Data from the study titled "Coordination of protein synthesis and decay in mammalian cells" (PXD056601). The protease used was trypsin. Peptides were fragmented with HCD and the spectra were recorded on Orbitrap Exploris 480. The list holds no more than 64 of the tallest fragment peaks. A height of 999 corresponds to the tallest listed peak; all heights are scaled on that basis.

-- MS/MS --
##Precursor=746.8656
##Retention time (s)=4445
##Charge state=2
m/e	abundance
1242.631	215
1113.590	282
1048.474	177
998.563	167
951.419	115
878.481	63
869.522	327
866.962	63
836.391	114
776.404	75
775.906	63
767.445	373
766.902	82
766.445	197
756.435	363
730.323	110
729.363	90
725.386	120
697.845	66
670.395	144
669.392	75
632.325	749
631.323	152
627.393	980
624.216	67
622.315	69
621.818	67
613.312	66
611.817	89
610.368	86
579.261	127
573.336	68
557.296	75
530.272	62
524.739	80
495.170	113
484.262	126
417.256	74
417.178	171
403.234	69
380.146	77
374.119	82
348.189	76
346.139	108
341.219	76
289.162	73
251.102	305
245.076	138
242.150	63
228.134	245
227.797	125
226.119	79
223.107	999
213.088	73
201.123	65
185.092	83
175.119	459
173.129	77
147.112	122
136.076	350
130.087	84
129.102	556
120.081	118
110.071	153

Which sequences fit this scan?
  SYEDELEPLKNR: near certain

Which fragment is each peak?
imm. Y 136.076
y1+ 175.119
a2+ 223.107
internal-ED 245.076
b2+ 251.102
y2+ 289.162
internal-EDE 374.119
b3+ 380.146
y3+ 417.256
b4+ 495.170
y9++ 557.296
y5-NH3+ 610.368
y10-NH3++ 613.312
y10++ 621.818
y10++ iso1 622.315
b5+ 624.216
y5+ 627.393
y6+ 756.435
y7+ 869.522
y8+ 998.563
y9+ 1113.590
y10+ 1242.631

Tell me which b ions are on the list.
b2, b3, b4 and b5.

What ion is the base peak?
That peak, m/z 223.107, is a2+: the first 2 residues (SY), charge 1+, minus CO.